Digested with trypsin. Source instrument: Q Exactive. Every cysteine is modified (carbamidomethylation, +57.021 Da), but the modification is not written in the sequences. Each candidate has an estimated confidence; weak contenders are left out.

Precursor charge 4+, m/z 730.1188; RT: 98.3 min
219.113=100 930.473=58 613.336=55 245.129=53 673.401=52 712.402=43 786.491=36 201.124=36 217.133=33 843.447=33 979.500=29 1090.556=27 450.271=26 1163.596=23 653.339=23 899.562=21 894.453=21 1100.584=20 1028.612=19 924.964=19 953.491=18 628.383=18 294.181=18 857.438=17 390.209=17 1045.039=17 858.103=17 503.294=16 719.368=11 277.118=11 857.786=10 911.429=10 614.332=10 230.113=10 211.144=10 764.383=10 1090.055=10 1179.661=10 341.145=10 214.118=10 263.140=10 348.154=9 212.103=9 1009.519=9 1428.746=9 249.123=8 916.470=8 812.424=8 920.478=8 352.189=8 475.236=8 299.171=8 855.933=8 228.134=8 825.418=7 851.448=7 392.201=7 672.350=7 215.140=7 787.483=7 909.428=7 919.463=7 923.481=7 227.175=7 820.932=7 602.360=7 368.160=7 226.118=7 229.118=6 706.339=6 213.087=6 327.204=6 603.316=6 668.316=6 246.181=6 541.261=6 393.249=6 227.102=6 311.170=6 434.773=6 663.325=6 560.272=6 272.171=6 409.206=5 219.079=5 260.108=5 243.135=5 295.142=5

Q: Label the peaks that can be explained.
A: b2 at 219.113, int. GLG at 228.134, y2 at 246.181, int. TKP at 327.204, b3 at 348.154, int. YGF at 368.160, y3 at 393.249, y4 at 450.271, y5 at 613.336, b19+++ at 663.325, b12-NH3++ at 668.316, y6 at 712.402, y7 at 843.447, y24+++ at 857.438, y18++ at 924.964, y8 at 930.473, y21++ at 1090.055, y10 at 1100.584, y22++ at 1163.596, y14 at 1428.746

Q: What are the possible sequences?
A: AFEPFFTTKPEGHGTGLGLSMVYGFVK (prob. 0.99)

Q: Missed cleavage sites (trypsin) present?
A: Zero missed sites.